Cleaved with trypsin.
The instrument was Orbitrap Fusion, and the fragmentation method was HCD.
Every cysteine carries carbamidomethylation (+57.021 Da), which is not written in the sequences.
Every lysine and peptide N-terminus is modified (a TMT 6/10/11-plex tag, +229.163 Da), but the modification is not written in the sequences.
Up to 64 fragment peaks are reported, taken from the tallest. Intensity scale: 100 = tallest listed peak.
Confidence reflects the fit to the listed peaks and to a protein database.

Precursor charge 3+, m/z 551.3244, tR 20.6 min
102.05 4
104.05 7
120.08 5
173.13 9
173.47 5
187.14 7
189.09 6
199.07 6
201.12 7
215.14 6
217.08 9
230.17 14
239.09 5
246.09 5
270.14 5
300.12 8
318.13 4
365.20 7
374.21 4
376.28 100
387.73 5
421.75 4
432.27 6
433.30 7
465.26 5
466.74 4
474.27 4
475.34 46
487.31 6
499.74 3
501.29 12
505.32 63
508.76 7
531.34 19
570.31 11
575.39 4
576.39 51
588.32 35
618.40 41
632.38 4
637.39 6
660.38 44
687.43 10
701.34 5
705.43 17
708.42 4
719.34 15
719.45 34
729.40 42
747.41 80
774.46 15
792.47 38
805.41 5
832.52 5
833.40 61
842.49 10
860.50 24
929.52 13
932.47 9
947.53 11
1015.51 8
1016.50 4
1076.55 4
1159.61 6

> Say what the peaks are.
y1: 376.28
y2: 475.34
y3: 576.39
y4: 705.43
y5: 792.47
b2: 432.27
b3: 531.34
b4: 660.38
b5: 747.41
b6: 860.50
b7: 947.53
y4-18: 687.43
y5-18: 774.46
y5-18^2: 387.73
b5-18: 729.40
b6-18: 842.49
b7-18: 929.52
b9-18: 1159.61
TV-28 internal: 173.13
ES-28 internal: 189.09
ES-18 internal: 199.07
TV internal: 201.12
ES internal: 217.08
SET-18 internal: 300.12
SET internal: 318.13
immonium E: 102.05
whole tag: 230.17

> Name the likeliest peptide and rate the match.
TTVESISETVK 0.99
Looks chimeric with: EAASMNVTLEK/3 at m/z 550.98, with b3 501.29, y2 505.32, b4 588.32, y3 618.40, y4 719.45, b6 833.40, b7 932.47